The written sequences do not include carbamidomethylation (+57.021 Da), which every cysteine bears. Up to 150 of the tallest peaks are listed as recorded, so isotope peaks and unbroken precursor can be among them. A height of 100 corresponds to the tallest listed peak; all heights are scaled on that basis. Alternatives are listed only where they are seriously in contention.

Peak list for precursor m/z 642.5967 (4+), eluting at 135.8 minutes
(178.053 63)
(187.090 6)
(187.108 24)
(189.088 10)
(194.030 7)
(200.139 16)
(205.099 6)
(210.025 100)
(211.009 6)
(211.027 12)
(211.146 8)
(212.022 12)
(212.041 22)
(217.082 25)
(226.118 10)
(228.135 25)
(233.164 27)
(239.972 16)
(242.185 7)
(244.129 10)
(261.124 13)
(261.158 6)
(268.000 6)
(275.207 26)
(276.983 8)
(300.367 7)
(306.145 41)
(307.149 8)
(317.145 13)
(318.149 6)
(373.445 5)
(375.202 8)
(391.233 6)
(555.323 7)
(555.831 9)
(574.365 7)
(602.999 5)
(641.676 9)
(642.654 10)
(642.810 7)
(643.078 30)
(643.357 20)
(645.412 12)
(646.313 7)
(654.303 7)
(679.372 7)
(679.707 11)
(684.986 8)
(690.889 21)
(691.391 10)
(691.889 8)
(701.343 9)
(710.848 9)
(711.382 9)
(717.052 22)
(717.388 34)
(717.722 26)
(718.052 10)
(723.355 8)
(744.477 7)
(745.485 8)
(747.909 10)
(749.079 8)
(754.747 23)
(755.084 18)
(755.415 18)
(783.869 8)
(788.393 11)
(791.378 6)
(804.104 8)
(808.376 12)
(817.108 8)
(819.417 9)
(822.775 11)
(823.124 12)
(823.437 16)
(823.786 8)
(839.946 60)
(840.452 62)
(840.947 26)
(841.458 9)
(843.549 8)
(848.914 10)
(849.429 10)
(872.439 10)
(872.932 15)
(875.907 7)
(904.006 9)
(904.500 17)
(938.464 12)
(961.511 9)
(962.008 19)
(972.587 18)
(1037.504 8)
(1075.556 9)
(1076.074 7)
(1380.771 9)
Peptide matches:
* TGFINLDKPSNPSSHEVVAWIKK (secure, 99%)
Modifications: none; Molecular formula: C117H183N31O34; Monoisotopic mass: 2566.3544 Da; Bonds covered: 15 of 22; Observed mass: 2566.358 Da; Stretches of unproven order: G2-F3, N5-L6, P9-S10, P12-S14, W20-I21
Fragment assignments: 275.207: y2, 306.145: b3, 307.149: b3+i, 375.202: int. FIN, 555.323: y9^2, 574.365: y4, 602.999: y16^3, 645.412: y5, 690.889: y12^2, 691.391: y12^2+i, 691.889: y12^2+2i, 717.052: y19^3, 717.388: y19^3+i, 717.722: y19^3+2i, 718.052: y19^3+3i, 744.477: y6, 747.909: y13^2, 754.747: y20^3, 755.084: y20^3+i, 755.415: y20^3+2i, 822.775: y22^3, 839.946: y15^2, 840.452: y15^2+i, 840.947: y15^2+2i, 843.549: y7, 872.439: b8-NH3, 904.006: y16^2, 904.500: y16^2+i, 961.511: y17^2, 962.008: y17^2+i, 972.587: y8, 1380.771: y12

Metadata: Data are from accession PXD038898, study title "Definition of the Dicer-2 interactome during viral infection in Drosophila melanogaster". Source organism: Drosophila melanogaster. Recorded for this sample: material: whole adult flies; extract: anti-GFP immunoprecipitate. Proteolysis: trypsin. Acquisition instrument: Q Exactive.